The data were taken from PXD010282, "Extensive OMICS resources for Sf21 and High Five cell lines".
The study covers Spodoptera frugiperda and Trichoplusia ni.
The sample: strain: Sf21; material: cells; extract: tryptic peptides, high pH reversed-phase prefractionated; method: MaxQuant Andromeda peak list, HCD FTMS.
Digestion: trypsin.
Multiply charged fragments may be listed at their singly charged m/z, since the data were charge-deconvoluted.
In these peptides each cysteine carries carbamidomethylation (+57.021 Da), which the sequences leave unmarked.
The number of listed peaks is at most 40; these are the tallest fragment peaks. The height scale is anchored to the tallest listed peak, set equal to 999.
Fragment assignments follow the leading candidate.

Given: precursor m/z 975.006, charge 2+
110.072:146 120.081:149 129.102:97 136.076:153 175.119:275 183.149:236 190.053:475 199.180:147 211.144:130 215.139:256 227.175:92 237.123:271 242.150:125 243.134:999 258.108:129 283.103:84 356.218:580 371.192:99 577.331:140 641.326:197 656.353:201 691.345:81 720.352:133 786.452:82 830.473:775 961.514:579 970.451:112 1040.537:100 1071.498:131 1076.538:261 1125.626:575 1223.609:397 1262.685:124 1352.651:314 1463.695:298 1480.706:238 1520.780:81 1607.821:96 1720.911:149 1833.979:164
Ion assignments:
175.119: y1 +R
577.331: y5
830.473: y8 +PGV
961.514: y9 +M
1076.538: y10 +D
1223.609: y11 +F
1352.651: y12 +E
1480.706: y13 +Q
243.134: b2 +IE
356.218: b3 +L
1463.695: y13-NH3
215.139: a2
199.180: int. LI-CO
227.175: int. LI
242.150: int. IQ
258.108: int. QE
371.192: int. IQE
120.081: immonium F
Interpretation: IELIQEFDMPGVSTTIR (0.99)
PTMs: none
Intensity explained: 61%
Precursor neutral mass: 1947.997 Da